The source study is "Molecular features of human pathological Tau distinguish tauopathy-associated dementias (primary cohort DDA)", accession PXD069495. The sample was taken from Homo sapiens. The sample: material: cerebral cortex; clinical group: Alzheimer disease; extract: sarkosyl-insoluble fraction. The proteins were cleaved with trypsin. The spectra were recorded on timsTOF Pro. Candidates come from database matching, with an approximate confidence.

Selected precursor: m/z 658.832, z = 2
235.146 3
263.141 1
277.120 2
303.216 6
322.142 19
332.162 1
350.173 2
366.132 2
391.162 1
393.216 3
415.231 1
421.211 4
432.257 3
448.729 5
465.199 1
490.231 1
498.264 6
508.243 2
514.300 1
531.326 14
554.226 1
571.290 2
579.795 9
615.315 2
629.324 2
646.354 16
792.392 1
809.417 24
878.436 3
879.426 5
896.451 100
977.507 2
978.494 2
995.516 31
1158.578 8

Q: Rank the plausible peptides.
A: SAYVSYDVQ[Deamidated]KR
P(correct): 0.99

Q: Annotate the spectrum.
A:
m/z 235.15: internal YV-CO
m/z 263.14: internal YV
m/z 303.22: y2
m/z 322.14: b3
m/z 332.16: internal YVS-H2O
m/z 350.17: internal YVS
m/z 366.13: internal SYD
m/z 393.22: a4
m/z 415.23: y3-NH3
m/z 421.21: b4
m/z 432.26: y3
m/z 448.73: y7²⁺
m/z 465.20: internal VSYD
m/z 490.23: b5-H2O
m/z 498.26: y8²⁺
m/z 508.24: b5
m/z 514.30: y4-NH3
m/z 531.33: y4
m/z 579.80: y9²⁺
m/z 615.32: y10²⁺
m/z 629.32: y5-NH3
m/z 646.35: y5
m/z 792.39: y6-NH3
m/z 809.42: y6
m/z 878.44: y7-H2O
m/z 879.43: y7-NH3
m/z 896.45: y7
m/z 977.51: y8-H2O
m/z 978.49: y8-NH3
m/z 995.52: y8
m/z 1158.58: y9